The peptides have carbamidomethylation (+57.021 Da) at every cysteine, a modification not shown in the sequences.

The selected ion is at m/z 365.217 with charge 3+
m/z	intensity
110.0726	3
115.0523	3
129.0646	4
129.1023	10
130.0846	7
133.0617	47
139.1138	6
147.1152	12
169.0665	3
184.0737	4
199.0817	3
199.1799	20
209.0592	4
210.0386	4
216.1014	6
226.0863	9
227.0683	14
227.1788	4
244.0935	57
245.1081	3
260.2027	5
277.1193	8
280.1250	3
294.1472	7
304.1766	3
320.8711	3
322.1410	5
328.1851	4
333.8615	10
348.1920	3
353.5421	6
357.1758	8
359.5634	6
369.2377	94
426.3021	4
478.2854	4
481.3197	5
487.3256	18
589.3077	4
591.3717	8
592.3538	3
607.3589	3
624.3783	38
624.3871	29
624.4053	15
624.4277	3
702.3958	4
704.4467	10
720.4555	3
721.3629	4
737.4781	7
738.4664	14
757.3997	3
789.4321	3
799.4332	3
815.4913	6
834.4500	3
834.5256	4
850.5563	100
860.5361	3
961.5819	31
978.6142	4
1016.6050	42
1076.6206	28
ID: DQLIHNLLK, 80% or DQLLHNLLK, 20%
Annotation for the first candidate:
110.0726	3	imm H
115.0523	3	?
129.0646	4	?
129.1023	10	y1-18
130.0846	7	y1-17
133.0617	47	?
139.1138	6	?
147.1152	12	y1
169.0665	3	?
184.0737	4	?
199.0817	3	?
199.1799	20	?
209.0592	4	?
210.0386	4	?
216.1014	6	a2
226.0863	9	b2-18
227.0683	14	b2-17
227.1788	4	?
244.0935	57	b2
245.1081	3	?
260.2027	5	?
277.1193	8	?
280.1250	3	?
294.1472	7	?
304.1766	3	?
320.8711	3	?
322.1410	5	?
328.1851	4	?
333.8615	10	?
348.1920	3	?
353.5421	6	?
357.1758	8	b3
359.5634	6	?
369.2377	94	y6^2+
426.3021	4	?
478.2854	4	?
481.3197	5	?
487.3256	18	y4
589.3077	4	b5-18
591.3717	8	?
592.3538	3	?
607.3589	3	y5-17
624.3783	38	?
624.3871	29	y5
624.4053	15	?
624.4277	3	?
702.3958	4	?
704.4467	10	?
720.4555	3	?
721.3629	4	b6
737.4781	7	y6
738.4664	14	?
757.3997	3	?
789.4321	3	?
799.4332	3	?
815.4913	6	?
834.4500	3	b7
834.5256	4	?
850.5563	100	y7
860.5361	3	?
961.5819	31	y8-17
978.6142	4	y8
1016.6050	42	?
1076.6206	28	?

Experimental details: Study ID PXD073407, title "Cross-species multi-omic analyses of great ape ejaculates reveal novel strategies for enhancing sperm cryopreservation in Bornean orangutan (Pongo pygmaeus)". Species listed for the study: Pan troglodytes and Pongo pygmaeus. The sample: material: sperm cells. The protease used was trypsin. Instrument for these spectra: Orbitrap Fusion.